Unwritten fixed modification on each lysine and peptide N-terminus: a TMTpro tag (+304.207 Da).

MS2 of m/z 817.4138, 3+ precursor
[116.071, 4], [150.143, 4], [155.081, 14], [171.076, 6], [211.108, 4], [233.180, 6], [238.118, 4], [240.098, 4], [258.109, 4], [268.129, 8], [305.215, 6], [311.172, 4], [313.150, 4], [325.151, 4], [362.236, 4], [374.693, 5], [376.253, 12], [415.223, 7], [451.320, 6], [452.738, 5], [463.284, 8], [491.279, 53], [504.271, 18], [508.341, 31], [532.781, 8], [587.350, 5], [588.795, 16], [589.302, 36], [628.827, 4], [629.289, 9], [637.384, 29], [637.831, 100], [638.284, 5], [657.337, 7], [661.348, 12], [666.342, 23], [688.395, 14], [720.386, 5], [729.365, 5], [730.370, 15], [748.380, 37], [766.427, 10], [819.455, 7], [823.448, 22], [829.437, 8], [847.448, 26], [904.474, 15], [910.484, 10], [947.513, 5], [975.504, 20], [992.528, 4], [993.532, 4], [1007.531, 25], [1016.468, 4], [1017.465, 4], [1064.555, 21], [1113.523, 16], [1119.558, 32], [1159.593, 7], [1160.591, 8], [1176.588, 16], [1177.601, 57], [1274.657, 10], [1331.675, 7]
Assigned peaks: no assignments
Peptide: no peptide assigned
Precursor neutral mass: 2449.220 Da

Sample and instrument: Taxon: Mus musculus. Experimental condition: extract: streptavidin-enriched biotinylated proteins; fraction: fraction 2. enzyme=trypsin. Fragmentation technique: HCD.